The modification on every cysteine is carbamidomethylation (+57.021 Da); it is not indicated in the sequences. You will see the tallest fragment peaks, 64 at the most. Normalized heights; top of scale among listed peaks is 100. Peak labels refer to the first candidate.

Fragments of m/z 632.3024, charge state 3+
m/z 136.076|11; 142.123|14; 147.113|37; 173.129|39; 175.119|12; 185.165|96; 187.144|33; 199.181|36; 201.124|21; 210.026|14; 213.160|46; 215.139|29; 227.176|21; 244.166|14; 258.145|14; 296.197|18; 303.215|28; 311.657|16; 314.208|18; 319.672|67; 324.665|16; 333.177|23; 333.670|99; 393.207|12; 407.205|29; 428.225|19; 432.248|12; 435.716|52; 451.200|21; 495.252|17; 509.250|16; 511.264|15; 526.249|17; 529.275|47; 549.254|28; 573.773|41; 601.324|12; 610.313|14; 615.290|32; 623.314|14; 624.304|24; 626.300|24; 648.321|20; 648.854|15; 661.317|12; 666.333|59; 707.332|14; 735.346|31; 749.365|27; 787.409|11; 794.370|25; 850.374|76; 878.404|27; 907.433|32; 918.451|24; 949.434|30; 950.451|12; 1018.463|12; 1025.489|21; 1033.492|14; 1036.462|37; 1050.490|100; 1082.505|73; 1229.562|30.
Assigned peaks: 147.113 y(1)+, 333.177 y(3)+, 549.254 y(5)+, 648.321 y(6)+, 324.665 y(6)++, 749.365 y(7)+, 878.404 y(8)+, 1025.489 y(9)+, 1082.505 y(10)+, 1229.562 y(11)+, 615.290 y(11)++, 428.225 b(4)+, 529.275 b(5)+, 666.333 b(6)+, 333.670 b(6)++, 407.205 b(7)++, 435.716 b(8)++, 509.250 b(9)++, 573.773 b(10)++, 624.304 b(11)++, 258.145 y(2)-H2O+, 511.264 b(5)-H2O+, 626.300 precursor-H2O+++, 173.129 internal TV-CO, 201.124 internal TV
Assignment: RAAETHFGFETVSEGEK
Probability correct: 0.99
Modifications: none; Elemental formula: C82H123N23O29; Calculated monoisotopic mass: 1893.8857 Da; Precursor mass error: -0.2 ppm; Bond coverage: 11 of 16; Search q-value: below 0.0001; Measured neutral mass: 1893.885 Da

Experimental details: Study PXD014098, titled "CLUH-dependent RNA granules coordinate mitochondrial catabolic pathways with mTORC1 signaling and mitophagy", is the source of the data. Derived from Mus musculus. Proteins extracted in 4% SDS, acetone precipitated, reduced/alkylated, LysC/trypsin digested, SDB-RPS StageTip desalted; Easy nLC 1000 with 50 cm C18 column, 240 min gradient, Q Exactive Plus DDA top10 HCD; MaxQuant LFQ. Sample conditions: material: primary hepatocytes; genotype: liver-specific Cluh knockout. enzyme=trypsin. Method used for fragmentation: HCD.